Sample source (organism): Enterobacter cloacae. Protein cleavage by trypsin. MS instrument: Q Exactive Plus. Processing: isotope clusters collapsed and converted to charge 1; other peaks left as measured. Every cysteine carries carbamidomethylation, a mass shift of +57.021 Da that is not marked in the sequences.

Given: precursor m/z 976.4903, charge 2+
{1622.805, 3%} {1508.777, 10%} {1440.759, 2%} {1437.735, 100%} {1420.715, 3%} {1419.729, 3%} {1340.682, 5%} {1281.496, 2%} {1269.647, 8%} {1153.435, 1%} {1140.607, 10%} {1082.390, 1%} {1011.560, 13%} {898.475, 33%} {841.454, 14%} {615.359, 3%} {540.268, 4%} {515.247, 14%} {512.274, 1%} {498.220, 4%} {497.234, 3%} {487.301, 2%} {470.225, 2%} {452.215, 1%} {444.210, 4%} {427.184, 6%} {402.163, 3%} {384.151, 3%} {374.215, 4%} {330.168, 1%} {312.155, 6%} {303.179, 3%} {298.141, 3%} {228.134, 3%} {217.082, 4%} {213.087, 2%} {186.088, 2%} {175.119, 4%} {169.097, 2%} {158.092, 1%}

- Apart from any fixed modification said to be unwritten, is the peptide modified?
  None.

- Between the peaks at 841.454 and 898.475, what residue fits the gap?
  The gap is 57.021, which matches glycine (G), residue mass 57.021.

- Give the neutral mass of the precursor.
  By the relation M = (m/z − 1.00728) × 2, M is 1950.966 Da.

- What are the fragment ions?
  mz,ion
158.092,y1-NH3
169.097,AP internal
175.119,y1
186.088,NA internal
217.082,b2
228.134,IN internal
298.141,PAE internal
303.179,y2
312.155,b3-H2O
330.168,b3
374.215,y3
427.184,b4-NH3
444.210,b4
487.301,y4
497.234,b5-H2O
498.220,b5-NH3
515.247,b5
540.268,PAEEL internal
615.359,y5
841.454,y7
898.475,y8
1011.560,y9
1140.607,y10
1269.647,y11
1340.682,y12
1419.729,y13-H2O
1420.715,y13-NH3
1437.735,y13
1508.777,y14
1622.805,y15

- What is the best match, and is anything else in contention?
  DTINAPAEELGPEQLAQR, probability 99%

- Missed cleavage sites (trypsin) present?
  Zero missed sites.